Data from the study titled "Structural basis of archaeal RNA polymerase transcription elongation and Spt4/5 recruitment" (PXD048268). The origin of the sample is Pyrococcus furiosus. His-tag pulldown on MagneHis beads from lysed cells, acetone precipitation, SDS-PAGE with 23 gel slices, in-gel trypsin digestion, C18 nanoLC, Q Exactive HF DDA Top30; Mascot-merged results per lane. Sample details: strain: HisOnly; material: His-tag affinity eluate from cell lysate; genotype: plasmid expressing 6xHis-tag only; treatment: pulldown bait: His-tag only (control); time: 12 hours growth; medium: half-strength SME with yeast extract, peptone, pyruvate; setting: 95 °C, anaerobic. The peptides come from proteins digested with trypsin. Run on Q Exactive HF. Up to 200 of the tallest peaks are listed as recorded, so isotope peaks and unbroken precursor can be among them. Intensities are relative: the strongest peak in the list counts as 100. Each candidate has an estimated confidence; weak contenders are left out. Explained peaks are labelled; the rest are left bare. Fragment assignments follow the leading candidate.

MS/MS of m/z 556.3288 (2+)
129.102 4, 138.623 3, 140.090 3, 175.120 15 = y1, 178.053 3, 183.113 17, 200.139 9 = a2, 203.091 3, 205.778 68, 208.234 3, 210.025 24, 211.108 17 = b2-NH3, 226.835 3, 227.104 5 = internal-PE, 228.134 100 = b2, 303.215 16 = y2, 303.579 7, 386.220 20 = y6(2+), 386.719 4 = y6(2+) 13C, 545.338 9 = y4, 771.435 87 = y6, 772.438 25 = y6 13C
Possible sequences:
1) LNIPEIEKR, 0.99
Modified residues: none
Molecular formula: C49H86N14O15
Precursor mass error: +3.0 ppm
Matched intensity: 69%
Cleavages seen: 5 of 8
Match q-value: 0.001
From protein: Fe-S cluster assembly protein SufB (sufB, A0A5C0XPR0)
Protein positions: 114-122
Measured neutral mass: 1110.643 Da